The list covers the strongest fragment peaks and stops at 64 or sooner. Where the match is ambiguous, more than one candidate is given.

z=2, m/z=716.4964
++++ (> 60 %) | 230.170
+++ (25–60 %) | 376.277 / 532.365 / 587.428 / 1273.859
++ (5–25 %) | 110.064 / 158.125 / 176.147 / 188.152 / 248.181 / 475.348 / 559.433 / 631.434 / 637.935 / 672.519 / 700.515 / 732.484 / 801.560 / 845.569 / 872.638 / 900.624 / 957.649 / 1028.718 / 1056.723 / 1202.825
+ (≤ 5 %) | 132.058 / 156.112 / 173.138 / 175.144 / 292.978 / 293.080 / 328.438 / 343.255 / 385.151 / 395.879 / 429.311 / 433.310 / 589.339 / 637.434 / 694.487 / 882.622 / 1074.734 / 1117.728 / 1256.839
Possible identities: {"(+229.16)-K(+229.16)ITVGVK(+229.16)": "very strong"}
PTMs: a TMT 6/10/11-plex tag on the N-terminus, a TMT 6/10/11-plex tag on K1 and a TMT 6/10/11-plex tag on K7
Error: -0.7 ppm
Intensity explained: 73%
Protein: Small ribosomal subunit protein eS4, Y isoform 1 (RPS4Y1, P22090)
Position in protein: 128-134
Annotated peaks: cleaved tag = 230.170, b1 = 587.428, y1 = 376.277, y3 = 532.365, b3 = 801.560, y5 = 732.484, b4 = 900.624, y6 = 845.569, b5 = 957.649, b2 = 700.515, a1 = 559.433, b6 = 1056.723, y4 = 631.434, a2 = 672.519, a6 = 1028.718, a4 = 872.638, y2 = 475.348, b4-H2O = 882.622

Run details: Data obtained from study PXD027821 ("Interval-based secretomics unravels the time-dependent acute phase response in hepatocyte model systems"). The biological source of the sample is Homo sapiens. Experimental condition: material: secretome (cell culture supernatant). Proteolysis: trypsin. Tandem mass spectra were obtained on Q Exactive.